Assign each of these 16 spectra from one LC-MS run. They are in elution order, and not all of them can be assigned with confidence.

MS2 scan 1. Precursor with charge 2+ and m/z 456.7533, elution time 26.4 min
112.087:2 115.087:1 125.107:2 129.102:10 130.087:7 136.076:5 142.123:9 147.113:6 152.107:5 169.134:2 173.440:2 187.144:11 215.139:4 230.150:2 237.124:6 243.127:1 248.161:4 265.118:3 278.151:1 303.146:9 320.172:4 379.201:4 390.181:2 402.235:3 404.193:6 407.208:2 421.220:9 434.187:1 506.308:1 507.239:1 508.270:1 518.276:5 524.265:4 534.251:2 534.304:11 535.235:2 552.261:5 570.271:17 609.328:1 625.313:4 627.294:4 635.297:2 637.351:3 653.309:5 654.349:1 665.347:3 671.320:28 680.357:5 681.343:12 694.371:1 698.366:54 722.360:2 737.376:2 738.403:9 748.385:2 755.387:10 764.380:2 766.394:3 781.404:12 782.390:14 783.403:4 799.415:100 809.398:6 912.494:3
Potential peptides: unassigned

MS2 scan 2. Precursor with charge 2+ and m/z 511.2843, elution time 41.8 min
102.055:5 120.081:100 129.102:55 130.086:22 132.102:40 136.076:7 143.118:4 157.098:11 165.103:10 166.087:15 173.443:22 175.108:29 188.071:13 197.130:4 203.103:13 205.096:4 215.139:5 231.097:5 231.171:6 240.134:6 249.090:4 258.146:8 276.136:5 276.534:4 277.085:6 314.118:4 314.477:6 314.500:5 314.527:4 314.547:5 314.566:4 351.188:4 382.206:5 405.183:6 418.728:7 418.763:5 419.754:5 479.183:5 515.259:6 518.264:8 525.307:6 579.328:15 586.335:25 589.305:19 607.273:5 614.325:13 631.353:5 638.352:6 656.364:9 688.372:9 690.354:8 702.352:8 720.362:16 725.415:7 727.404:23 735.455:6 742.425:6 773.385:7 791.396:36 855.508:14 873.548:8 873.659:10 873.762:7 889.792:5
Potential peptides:
* TTM(ox)EKLAVL | 95%
Formula: C44H80N10O15S
Mass error: +1.5 ppm
Marked peaks: 132.102 y1 | 231.171 y2 | 203.103 b2 | 479.183 b4 | 607.273 b5 | 720.362 b6 | 791.396 b7 | 656.364 b6-CH4SO | 702.352 b6-H2O | 727.404 b7-CH4SO | 773.385 b7-H2O | 175.108 a2 | 405.183 int M(ox)EK | 518.264 int M(ox)EKL | 102.055 imm E

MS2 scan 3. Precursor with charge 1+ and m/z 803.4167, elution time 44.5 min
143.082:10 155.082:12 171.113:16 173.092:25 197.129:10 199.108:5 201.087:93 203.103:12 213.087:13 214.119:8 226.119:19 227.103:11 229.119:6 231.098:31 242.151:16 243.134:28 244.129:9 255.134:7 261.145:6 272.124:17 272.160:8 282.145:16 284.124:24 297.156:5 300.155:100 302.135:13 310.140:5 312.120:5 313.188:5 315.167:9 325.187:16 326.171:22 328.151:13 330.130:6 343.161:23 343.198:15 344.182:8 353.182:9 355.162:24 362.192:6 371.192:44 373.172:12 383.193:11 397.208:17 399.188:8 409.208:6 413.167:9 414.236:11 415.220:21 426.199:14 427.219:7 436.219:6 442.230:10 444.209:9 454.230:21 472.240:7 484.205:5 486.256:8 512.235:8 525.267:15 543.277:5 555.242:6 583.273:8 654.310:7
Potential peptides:
* AEVAATEI | 90%
Formula: C34H58N8O14
Mass error: +2.7 ppm
Marked peaks: 261.145 y2 | 362.192 y3 | 201.087 b2 | 300.155 b3 | 371.192 b4 | 442.230 b5 | 543.277 b6 | 243.134 y2-H2O | 344.182 y3-H2O | 415.220 y4-H2O | 486.256 y5-H2O | 353.182 b4-H2O | 525.267 b6-H2O | 654.310 b7-H2O | 173.092 a2 | 272.160 a3 | 343.198 a4 | 414.236 a5 | 226.119 int AAT-H2O | 242.151 int VAA | 244.129 int AAT | 284.124 int ATE-H2O | 302.135 int ATE | 373.172 int AATE

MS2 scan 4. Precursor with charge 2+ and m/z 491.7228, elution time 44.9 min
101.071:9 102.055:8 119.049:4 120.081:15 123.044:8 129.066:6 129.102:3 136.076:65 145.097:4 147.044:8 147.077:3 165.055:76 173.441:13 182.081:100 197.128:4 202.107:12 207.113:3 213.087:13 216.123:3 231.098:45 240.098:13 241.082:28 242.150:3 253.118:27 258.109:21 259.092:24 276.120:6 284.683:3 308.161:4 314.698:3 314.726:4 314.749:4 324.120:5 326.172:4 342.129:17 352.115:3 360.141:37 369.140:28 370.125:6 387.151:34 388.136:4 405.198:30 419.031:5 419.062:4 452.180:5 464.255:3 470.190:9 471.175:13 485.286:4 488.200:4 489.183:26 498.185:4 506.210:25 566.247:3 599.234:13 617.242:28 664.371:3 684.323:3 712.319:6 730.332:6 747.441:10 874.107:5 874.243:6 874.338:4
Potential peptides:
* TEEEQIAY | 95%
Formula: C42H63N9O18
Mass error: +2.0 ppm
Marked peaks: 182.081 y1 | 253.118 y2 | 231.098 b2 | 360.141 b3 | 489.183 b4 | 617.242 b5 | 730.332 b6 | 213.087 b2-H2O | 342.129 b3-H2O | 471.175 b4-H2O | 599.234 b5-H2O | 712.319 b6-H2O | 240.098 int EQ-H2O | 241.082 int EE-H2O | 242.150 int QI | 258.109 int EQ | 259.092 int EE | 369.140 int EEQ-H2O | 370.125 int EEE-H2O | 387.151 int EEQ | 388.136 int EEE | 101.071 imm Q | 102.055 imm E | 136.076 imm Y

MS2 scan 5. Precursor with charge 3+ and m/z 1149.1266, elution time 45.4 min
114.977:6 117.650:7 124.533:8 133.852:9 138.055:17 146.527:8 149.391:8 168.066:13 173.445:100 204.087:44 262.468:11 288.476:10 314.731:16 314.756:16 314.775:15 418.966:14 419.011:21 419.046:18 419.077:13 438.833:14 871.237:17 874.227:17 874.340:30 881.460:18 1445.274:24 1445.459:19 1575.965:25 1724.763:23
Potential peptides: unassigned

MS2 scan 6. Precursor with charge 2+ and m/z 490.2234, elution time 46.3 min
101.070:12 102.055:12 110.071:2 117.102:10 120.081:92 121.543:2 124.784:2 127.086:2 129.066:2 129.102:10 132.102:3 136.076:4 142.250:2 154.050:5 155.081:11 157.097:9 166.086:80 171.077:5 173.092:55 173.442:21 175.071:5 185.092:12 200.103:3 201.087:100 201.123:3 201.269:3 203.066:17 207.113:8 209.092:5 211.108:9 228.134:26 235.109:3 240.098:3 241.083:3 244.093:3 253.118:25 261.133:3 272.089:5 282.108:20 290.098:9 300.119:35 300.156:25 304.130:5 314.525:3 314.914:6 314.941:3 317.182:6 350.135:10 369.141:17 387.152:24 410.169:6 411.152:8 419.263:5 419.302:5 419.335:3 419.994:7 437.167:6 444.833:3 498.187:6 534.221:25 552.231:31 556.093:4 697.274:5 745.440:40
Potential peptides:
* AEVQPSDSF | 90%
Formula: C42H62N10O17
Mass error: +2.9 ppm
Marked peaks: 166.086 y1 | 253.118 y2 | 552.231 y5 | 201.087 b2 | 300.156 b3 | 235.109 y2-H2O | 350.135 y3-H2O | 437.167 y4-H2O | 534.221 y5-H2O | 173.092 a2 | 157.097 int PS-CO | 175.071 int SD-CO | 185.092 int PS | 203.066 int SD | 228.134 int VQ | 272.089 int SDS-H2O | 282.108 int PSD-H2O | 290.098 int SDS | 300.119 int PSD | 387.152 int PSDS | 101.070 imm Q | 102.055 imm E | 120.081 imm F

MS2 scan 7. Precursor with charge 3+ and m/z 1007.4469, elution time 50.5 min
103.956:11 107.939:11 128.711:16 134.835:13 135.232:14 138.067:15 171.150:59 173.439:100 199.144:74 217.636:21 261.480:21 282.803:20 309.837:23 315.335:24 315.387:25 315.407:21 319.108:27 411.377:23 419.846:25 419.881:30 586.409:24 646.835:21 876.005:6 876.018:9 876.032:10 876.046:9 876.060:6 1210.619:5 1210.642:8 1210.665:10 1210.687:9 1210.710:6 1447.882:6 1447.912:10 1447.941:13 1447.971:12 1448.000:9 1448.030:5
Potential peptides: no peptide assigned

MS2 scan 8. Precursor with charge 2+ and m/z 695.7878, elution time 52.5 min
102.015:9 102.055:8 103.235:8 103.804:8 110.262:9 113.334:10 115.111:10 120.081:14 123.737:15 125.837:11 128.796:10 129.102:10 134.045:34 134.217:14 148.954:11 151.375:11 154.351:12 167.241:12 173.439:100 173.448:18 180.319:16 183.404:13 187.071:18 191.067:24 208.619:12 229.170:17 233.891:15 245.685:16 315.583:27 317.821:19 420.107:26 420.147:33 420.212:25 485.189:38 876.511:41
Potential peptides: unassigned

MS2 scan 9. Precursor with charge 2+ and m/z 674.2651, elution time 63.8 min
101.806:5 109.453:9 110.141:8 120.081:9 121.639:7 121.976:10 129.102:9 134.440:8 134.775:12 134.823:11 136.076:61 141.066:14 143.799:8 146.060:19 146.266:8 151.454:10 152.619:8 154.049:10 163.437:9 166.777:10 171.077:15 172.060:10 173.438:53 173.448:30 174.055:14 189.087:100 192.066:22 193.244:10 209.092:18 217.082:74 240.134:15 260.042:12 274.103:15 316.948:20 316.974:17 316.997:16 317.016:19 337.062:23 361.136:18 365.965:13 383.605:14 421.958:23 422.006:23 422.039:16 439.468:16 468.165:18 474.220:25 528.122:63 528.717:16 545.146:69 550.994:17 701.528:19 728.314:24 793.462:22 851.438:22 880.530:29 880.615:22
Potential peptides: no confident match

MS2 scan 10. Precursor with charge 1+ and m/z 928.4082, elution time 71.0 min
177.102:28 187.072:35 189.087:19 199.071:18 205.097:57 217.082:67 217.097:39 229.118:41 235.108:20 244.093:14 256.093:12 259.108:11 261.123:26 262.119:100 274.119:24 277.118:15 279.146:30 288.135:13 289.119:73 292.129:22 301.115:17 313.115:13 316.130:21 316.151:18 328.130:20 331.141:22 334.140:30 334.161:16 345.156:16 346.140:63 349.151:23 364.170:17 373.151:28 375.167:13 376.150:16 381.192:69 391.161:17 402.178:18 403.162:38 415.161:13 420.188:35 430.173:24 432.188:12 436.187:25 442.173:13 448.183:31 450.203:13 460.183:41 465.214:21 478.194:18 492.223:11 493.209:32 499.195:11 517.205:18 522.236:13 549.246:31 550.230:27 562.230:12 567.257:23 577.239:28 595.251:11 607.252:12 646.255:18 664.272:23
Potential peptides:
* GEFGGFSEV | 85%
* GEFNFSEV | 5%
More than one sequence is compatible with the scan.
Formula: C42H57N9O15
Mass error: +3.8 ppm
Marked peaks (top candidate): 334.161 y3 | 187.072 b2 | 334.140 b3 | 391.161 b4 | 448.183 b5 | 595.251 b6 | 229.118 y2-H2O | 316.151 y3-H2O | 373.151 b4-H2O | 430.173 b5-H2O | 577.239 b6-H2O | 664.272 b7-H2O | 420.188 a5 | 567.257 a6

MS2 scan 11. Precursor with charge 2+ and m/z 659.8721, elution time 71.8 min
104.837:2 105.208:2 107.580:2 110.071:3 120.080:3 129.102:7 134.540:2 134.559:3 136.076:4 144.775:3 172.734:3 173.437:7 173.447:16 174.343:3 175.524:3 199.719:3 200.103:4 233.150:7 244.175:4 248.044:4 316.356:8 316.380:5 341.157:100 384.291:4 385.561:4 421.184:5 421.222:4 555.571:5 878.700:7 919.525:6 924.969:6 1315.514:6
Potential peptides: unassigned

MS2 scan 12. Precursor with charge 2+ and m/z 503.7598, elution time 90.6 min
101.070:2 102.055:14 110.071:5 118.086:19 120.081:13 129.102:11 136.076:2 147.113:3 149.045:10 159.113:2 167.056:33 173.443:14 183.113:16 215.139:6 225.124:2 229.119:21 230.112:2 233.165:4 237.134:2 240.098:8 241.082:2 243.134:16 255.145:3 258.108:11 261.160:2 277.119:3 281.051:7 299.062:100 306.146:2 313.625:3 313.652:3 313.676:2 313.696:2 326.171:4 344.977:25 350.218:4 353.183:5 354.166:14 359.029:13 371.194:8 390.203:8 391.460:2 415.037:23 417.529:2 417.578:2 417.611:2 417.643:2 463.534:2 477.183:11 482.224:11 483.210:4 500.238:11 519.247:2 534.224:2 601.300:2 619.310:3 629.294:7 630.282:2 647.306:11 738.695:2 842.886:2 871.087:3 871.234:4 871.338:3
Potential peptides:
* QELEFLEV | 95%
Formula: C46H71N9O16
Mass error: +3.1 ppm
Marked peaks: 118.086 y1 | 258.108 b2 | 371.194 b3 | 500.238 b4 | 647.306 b5 | 229.119 y2-H2O | 240.098 b2-H2O | 241.082 b2-NH3 | 353.183 b3-H2O | 354.166 b3-NH3 | 482.224 b4-H2O | 483.210 b4-NH3 | 629.294 b5-H2O | 630.282 b5-NH3 | 101.070 a1 | 230.112 a2 | 619.310 a5 | 390.203 int LEF | 519.247 int ELEF | 102.055 imm E | 120.081 imm F

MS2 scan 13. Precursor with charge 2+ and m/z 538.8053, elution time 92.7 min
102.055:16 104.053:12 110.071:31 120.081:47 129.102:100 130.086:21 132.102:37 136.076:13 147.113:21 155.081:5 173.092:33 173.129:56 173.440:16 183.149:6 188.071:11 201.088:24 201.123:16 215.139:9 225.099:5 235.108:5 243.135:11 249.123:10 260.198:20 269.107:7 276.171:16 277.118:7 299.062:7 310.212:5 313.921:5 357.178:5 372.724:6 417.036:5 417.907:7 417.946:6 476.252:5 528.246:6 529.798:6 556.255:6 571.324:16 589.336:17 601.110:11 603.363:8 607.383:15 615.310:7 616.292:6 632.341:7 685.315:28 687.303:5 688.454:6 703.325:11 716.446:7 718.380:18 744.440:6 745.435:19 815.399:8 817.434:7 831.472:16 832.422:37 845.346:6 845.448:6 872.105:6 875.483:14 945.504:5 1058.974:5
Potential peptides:
* AEFKLENII | 95%
Formula: C50H81N11O15
Mass error: +4.3 ppm
Marked peaks: 132.102 y1 | 201.088 b2 | 476.252 b4 | 589.336 b5 | 718.380 b6 | 832.422 b7 | 945.504 b8 | 571.324 b5-H2O | 815.399 b7-NH3 | 173.092 a2 | 529.798 precursor-H2O++ | 357.178 int LEN | 102.055 imm E | 120.081 imm F

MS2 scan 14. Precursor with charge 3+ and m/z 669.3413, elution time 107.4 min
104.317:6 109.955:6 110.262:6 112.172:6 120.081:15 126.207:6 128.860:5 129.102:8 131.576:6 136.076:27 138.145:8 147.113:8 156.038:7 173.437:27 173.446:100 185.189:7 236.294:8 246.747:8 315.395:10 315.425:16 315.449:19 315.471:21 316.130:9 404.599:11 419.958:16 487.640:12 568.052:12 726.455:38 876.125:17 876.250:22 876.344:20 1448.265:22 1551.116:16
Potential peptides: not identified

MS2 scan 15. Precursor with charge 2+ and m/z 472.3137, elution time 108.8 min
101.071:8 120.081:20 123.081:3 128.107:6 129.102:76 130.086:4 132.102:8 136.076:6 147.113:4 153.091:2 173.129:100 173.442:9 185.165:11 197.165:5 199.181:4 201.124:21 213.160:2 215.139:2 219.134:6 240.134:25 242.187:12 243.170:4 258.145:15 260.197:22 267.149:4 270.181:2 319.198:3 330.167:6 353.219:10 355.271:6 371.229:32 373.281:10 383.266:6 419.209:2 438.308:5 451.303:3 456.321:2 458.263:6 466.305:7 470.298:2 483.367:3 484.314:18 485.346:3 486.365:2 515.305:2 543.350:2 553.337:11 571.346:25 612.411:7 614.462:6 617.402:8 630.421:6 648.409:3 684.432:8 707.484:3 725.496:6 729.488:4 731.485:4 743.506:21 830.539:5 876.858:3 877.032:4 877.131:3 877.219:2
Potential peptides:
* TVEKIIKI | 90%
Formula: C44H82N10O12
Mass error: +1.6 ppm
Marked peaks: 132.102 y1 | 260.197 y2 | 373.281 y3 | 486.365 y4 | 614.462 y5 | 743.506 y6 | 201.124 b2 | 330.167 b3 | 458.263 b4 | 571.346 b5 | 684.432 b6 | 242.187 y2-H2O | 243.170 y2-NH3 | 355.271 y3-H2O | 725.496 y6-H2O | 553.337 b5-H2O | 173.129 a2 | 543.350 a5 | 353.219 int EKI-H2O | 371.229 int EKI | 470.298 int VEKI | 483.367 int KIIK | 484.314 int EKII

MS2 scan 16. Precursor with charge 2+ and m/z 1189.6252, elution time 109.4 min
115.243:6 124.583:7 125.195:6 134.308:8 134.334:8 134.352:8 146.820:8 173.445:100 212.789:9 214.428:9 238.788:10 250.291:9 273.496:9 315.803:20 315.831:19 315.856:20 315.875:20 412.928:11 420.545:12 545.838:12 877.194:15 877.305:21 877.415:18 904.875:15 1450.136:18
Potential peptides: not identified

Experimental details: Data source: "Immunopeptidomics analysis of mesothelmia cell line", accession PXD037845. Material from Homo sapiens was analysed. The analysis was done without digesting the sample with a protease. The instrument in this experiment was Orbitrap Fusion.